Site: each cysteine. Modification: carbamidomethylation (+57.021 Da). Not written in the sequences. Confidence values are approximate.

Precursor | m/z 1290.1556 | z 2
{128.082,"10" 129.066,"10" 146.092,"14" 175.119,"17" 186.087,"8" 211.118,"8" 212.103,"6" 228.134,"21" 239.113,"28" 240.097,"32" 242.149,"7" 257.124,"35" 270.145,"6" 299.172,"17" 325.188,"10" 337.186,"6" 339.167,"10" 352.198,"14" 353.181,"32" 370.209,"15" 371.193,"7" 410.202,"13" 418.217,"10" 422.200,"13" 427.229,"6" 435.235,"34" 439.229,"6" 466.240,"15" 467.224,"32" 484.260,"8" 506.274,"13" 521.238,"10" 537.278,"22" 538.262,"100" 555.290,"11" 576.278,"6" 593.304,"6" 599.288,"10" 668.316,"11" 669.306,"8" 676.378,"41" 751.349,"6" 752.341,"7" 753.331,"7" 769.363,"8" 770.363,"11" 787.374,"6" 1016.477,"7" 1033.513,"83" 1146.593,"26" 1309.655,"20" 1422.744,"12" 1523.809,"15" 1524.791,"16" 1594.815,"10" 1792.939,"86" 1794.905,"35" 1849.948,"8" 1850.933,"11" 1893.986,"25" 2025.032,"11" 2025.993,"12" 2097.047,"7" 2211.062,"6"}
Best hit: QQLNAMTPTATLYLPMEGLAPYR, near certain, 99%
Elemental formula: C115H183N29O34S2
Monoisotopic mass: 2578.2924 Da
Precursor mass error: +1.7 ppm
Fragment ions: 175.119 (y1), 186.087 (internal-NA), 228.134 (internal-LN), 239.113 (b2-18), 240.097 (b2-17), 242.149 (internal-QL), 257.124 (b2), 270.145 (internal-PTA), 299.172 (internal-LNA), 352.198 (b3-18), 353.181 (b3-17), 370.209 (b3), 371.193 (internal-TPTA), 418.217 (y3-17), 427.229 (internal-QLNA), 435.235 (y3), 466.240 (b4-18), 467.224 (b4-17), 484.260 (b4), 506.274 (y4), 537.278 (b5-18), 538.262 (b5-17), 555.290 (b5), 599.288 (internal-PMEGLA), 668.316 (b6-18), 669.306 (b6-17), 676.378 (y6), 769.363 (b7-18), 770.363 (b7-17), 787.374 (b7), 1016.477 (y9-17), 1033.513 (y9), 1146.593 (y10), 1309.655 (y11), 1422.744 (y12), 1523.809 (y13), 1594.815 (y14), 1792.939 (y16), 1893.986 (y17), 2025.032 (y18)

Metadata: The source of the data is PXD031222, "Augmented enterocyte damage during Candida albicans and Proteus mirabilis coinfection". Species in the dataset: Candida albicans and Proteus mirabilis HI4320. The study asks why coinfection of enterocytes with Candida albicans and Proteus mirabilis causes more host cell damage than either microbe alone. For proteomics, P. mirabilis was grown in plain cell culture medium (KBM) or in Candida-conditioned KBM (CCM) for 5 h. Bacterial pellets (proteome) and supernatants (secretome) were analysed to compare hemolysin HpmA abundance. Sample details: strain: HI4320; medium: KBM cell culture medium; treatment: none (unconditioned medium); time: 5 h. Proteins were digested with trypsin. These spectra were measured on Q Exactive HF.